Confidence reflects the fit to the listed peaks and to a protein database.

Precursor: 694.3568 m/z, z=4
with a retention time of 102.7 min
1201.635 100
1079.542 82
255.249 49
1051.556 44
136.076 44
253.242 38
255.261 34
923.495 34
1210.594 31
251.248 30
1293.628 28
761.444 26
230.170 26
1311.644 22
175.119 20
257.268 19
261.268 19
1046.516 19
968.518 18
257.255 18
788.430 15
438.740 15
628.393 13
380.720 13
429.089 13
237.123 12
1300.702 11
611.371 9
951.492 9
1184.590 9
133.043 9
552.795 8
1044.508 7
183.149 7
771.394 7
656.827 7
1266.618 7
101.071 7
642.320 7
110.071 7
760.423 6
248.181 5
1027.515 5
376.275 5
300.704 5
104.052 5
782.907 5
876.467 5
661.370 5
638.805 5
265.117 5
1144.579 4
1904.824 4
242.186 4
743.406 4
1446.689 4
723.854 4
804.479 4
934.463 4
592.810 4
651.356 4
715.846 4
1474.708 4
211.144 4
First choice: [+229.1629]-RIEC[+57.0215]YQMTYVPLDDNK[+229.1629]DR
Estimated probability: 99%
Modifications: a TMT 6/10/11-plex tag on the N-terminus, carbamidomethylation on C4 and a TMT 6/10/11-plex tag on K16
Chemical formula: C114[13C]8H194N30[15N]2O37S2
Monoisotopic mass: 2773.3933 Da
Error: +1.7 ppm
Matched intensity: 62%
Bond coverage: 12 of 17
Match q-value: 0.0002
Neutral mass: 2773.398 Da
Residues the ladder does not order: R1-E3, L12-D13, N15-D17
Fragment ions:
  101.07 Imm-Q
  104.05 Imm-M
  133.04 Imm-C(cam)
  136.08 Imm-Y
  175.12 y1
  183.15 internal PL-CO
  211.14 internal PL
  230.17 whole tag
  237.12 internal TY-CO
  265.12 internal TY
  438.74 y5^2
  552.80 y7^2
  592.81 y8-NH3^2
  611.37 b3-NH3
  628.39 b3
  761.44 y4
  771.39 b4-NH3
  782.91 y11^2
  788.43 b4
  876.47 y5
  923.50 a5
  934.46 b5-NH3
  951.49 b5
  1051.56 a6
  1079.54 b6
  1184.59 y8-NH3
  1201.64 y8
  1210.59 b7
  1293.63 b8-H2O
  1300.70 y9
  1311.64 b8
  1474.71 b9

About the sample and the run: The specimen is from Cyprinodon variegatus. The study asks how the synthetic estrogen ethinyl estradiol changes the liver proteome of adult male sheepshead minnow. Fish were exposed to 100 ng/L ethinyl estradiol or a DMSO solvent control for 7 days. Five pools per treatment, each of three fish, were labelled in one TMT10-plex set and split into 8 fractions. Sample details: run type: fraction series; material: liver; sex: male; TMT mix: 5 ethinyl estradiol 100 ng/L pools and 5 solvent control (DMSO) pools; time: 7 days exposure. Protease: trypsin. Instrument of acquisition: LTQ Orbitrap Elite.